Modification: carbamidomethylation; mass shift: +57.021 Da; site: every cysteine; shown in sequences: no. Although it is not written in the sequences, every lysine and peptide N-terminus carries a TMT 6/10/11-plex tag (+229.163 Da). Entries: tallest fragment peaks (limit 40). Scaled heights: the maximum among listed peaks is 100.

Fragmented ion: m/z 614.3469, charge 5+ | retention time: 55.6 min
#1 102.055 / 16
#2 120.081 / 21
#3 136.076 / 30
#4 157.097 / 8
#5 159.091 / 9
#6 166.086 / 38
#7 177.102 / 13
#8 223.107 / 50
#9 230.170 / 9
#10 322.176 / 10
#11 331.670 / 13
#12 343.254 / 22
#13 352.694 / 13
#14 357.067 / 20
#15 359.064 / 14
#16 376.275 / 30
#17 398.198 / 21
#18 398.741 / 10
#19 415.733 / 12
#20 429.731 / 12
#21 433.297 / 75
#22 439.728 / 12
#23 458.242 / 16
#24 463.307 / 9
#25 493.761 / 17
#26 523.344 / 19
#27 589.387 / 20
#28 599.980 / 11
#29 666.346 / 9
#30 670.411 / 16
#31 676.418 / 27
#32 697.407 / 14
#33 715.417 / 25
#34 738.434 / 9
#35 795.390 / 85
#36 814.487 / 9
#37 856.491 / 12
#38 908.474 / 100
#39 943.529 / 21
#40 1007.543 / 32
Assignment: IPSSTVEPPPPVVAGLESEYISGVGK, 90%
Modifications: only the fixed ones
Chemical formula: C134[13C]8H229N29[15N]2O43
Calculated monoisotopic mass: 3066.6895 Da
Precursor error: +2.8 ppm
Backbone bonds with an ion: 8 of 25
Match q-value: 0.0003
Protein match: Chemotaxis protein CheW (DQK91_06720, A0A6P1ZIQ1)
Measured neutral mass: 3066.698 Da
Order not shown by the fragments: P2-T5, P8-I21, G23-V24
Fragment ions:
m/z 376.275: y1+
m/z 433.297: y2+
m/z 589.387: y4+
m/z 676.418: y5+
m/z 343.254: b1+
m/z 715.417: b5+
m/z 814.487: b6+
m/z 943.529: b7+
m/z 697.407: b5-H2O+
m/z 102.055: immonium E
m/z 136.076: immonium Y
m/z 230.170: cleaved tag

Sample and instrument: The sample analysed here came from Oceanidesulfovibrio marinus. Recorded for this sample: run type: fraction series; strain: CS1; material: cells. The protease here was trypsin. Acquisition details: instrument Q Exactive Plus, fragmentation HCD.